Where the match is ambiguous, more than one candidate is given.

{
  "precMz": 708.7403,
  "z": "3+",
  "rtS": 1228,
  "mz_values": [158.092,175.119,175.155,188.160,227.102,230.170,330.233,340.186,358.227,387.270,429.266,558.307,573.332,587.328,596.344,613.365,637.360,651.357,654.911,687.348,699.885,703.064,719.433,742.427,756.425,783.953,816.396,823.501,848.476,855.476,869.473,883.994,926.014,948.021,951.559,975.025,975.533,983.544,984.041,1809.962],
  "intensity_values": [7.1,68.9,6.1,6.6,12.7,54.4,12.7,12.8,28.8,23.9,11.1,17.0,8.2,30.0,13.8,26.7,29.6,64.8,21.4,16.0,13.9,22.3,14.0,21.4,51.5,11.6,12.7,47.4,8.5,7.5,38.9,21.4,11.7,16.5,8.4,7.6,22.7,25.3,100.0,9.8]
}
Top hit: [+229.1629]-QAEEEK[+229.1629]QPLPELVR
How sure: 0.99
Also possible: none
Molecular formula: C88[13C]8H160N22[15N]2O29; Precursor mass error: -0.1 ppm; Explained intensity: 72%; Bonds covered: 12 of 13; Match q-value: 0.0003; Residues the ladder does not order: P10-E11
What each peak is: 175.119 y1 +R, 387.270 y3 +LV, 613.365 y5 +PE, 823.501 y7 +PL, 951.559 y8 +Q, 654.911 y9^2 +K[+229.1629], 719.433 y10^2 +E, 783.953 y11^2 +E, 848.476 y12^2 +E, 883.994 y13^2 +A, 358.227 b1 +[+229.1629]-Q, 429.266 b2 +A, 558.307 b3 +E, 687.348 b4 +E, 816.396 b5 +E, 587.328 b6^2 +K[+229.1629], 651.357 b7^2 +Q, 699.885 b8^2 +P, 756.425 b9^2 +L, 869.473 b11^2 +PE, 926.014 b12^2 +L, 158.092 y1-17, 596.344 y5-17, 330.233 a1, 703.064 prec-17^3, 227.102 int PE, 340.186 int LPE, 230.170 cleaved tag

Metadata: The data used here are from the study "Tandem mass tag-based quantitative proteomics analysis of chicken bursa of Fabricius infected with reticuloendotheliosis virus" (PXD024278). Sample from Gallus gallus. Sample details: strain: specific-pathogen-free chicken; material: bursa of Fabricius; fraction: 5. Digest: trypsin. Fragment spectra were generated by HCD and measured on Q Exactive Plus.